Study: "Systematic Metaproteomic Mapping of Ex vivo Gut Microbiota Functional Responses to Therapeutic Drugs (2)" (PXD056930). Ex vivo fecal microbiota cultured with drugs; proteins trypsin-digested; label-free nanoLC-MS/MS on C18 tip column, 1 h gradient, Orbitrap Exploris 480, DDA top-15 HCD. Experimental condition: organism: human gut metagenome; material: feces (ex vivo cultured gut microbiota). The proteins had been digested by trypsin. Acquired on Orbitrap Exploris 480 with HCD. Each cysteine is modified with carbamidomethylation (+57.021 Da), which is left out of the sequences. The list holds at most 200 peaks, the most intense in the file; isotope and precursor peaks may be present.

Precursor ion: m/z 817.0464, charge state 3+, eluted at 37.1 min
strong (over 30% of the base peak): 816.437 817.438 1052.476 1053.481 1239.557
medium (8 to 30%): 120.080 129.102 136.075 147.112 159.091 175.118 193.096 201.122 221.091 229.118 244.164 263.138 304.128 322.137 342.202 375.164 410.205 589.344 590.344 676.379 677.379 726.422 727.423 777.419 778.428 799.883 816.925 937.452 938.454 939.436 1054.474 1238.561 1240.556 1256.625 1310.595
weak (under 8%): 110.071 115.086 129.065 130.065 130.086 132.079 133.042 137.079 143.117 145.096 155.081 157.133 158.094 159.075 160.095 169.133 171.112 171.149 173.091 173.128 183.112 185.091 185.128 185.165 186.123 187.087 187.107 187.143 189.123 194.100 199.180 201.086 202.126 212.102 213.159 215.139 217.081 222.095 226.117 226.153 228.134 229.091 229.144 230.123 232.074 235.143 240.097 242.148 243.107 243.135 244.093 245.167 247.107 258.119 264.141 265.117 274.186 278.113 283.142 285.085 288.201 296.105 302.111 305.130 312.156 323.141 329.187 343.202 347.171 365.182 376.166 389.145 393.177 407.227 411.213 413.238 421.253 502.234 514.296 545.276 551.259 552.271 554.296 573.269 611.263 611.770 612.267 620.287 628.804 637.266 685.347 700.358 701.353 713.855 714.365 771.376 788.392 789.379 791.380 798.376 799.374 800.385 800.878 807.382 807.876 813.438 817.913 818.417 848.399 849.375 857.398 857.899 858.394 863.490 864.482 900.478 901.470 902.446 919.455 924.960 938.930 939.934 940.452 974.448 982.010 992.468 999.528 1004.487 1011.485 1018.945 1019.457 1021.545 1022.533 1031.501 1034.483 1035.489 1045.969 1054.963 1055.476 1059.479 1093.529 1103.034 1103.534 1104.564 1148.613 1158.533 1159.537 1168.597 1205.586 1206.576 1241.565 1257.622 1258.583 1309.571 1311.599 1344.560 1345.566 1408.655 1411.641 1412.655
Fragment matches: y1 (175.118), y2 (288.201), y6 (726.422), y7 (863.490), y9 (1021.545), y12++ (685.347), y13++ (713.855), y14++ (771.376), y15++ (799.883), y16++ (857.398), y17++ (938.930), y18++ (1018.945), b2 (229.118), b3 (342.202), b4 (413.238), b5 (573.269), y1-NH3 (158.094), y15-NH3++ (791.380), y16-H2O++ (848.399), y21-H2O++ (1158.533), a2 (201.122), a5 (545.276), immonium H (110.071), immonium F (120.080), immonium C(cam) (133.042), immonium Y (136.075), immonium Y 13C (137.079), a2 13C (202.126), b2 13C (230.123), b3 13C (343.202), y6 13C (727.423), y15++ 13C (800.385), y16++ 13C (857.899), y16++ 13C2 (858.394), y17++ 13C (939.436), y17++ 13C2 (939.934)
Candidate: DLIACYDGN[+0.9840]GSNFGTHPQNVLR - 95%
Modified residues: deamidation on N9; Calculated mass: 2448.1128 Da; Error: +1.9 ppm; Intensity explained: 20%; Backbone bonds with an ion: 14 of 21; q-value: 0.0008; Precursor neutral mass: 2448.117 Da; Residues whose order the peaks leave open: D1-L2, S11-F13, G14-T15, P17-V20